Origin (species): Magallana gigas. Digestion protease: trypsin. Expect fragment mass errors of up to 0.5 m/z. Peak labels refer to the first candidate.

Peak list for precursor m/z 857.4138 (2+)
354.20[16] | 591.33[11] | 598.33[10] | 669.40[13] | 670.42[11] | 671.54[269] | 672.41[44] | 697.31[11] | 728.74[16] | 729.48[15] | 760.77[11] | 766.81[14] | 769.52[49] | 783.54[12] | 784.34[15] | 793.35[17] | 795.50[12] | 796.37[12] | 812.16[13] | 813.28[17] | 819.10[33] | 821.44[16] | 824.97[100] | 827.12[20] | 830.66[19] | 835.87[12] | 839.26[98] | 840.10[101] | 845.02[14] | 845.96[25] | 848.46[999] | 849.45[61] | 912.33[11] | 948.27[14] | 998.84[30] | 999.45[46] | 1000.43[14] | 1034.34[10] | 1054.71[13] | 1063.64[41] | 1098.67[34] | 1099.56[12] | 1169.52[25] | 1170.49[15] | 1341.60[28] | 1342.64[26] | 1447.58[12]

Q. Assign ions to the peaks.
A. 999.45: y8+; 1098.67: y9+ +V; 1169.52: y10+ +A; 848.46: prec-H2O++; 1000.43: y8+ isotope; 1099.56: y9+ isotope; 1170.49: y10+ isotope

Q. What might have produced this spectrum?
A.
1. EQSTVAVSETEKYDK: 99%

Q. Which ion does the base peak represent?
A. m/z 848.46 is assigned as prec-H2O++, that is, the whole peptide after loss of water.

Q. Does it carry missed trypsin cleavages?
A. missed=1; after K12.

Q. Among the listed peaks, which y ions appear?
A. y8, y9 and y10.

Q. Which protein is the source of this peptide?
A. Ribosome-binding protein 1 (CGI_10004563, K1PHS4), residues 663 to 677; number of other genes with the same peptide: 3.